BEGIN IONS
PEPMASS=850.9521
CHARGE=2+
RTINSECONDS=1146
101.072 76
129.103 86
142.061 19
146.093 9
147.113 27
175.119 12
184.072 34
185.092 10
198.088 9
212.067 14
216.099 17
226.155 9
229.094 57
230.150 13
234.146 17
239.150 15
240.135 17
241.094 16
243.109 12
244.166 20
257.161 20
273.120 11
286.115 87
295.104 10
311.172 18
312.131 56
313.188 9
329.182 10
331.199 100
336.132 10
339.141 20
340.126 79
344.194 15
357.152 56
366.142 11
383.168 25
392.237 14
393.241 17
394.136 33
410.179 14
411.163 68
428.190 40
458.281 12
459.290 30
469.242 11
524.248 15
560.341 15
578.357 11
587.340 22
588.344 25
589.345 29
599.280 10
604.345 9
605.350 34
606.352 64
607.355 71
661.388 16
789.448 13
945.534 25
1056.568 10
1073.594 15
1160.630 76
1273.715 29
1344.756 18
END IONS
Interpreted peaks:
m/z 101.07: imm(Q)
m/z 129.10: y1-H2O
m/z 147.11: y1
m/z 185.09: internal PS
m/z 198.09: internal SQ-H2O
m/z 212.07: b2-NH3
m/z 216.10: internal SQ
m/z 226.16: internal KP
m/z 229.09: b2
m/z 230.15: internal TK
m/z 234.15: y2
m/z 243.11: internal NGA
m/z 273.12: internal SQG
m/z 286.12: b3
m/z 311.17: internal ISQ-H2O
m/z 313.19: y3-H2O
m/z 329.18: internal ISQ
m/z 331.20: y3
m/z 339.14: b4-H2O
m/z 340.13: b4-NH3
m/z 357.15: b4
m/z 410.18: b5-H2O
m/z 411.16: b5-NH3
m/z 428.19: b5
m/z 459.29: y4
m/z 524.25: b6-NH3
m/z 560.34: y5
m/z 661.39: y6
m/z 789.45: y7
m/z 945.53: y9
m/z 1056.57: y10-NH3
m/z 1073.59: y10
m/z 1160.63: y11
m/z 1273.72: y12
m/z 1344.76: y13
Rank 1: (cam)-GNGAAISQGVQTTKPSK
Certainty: 35%

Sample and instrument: The sample under study is from Equus caballus. The sample: material: synovial fluid; extract: native (no depletion). Protein cleavage by trypsin. Data were collected on Q Exactive.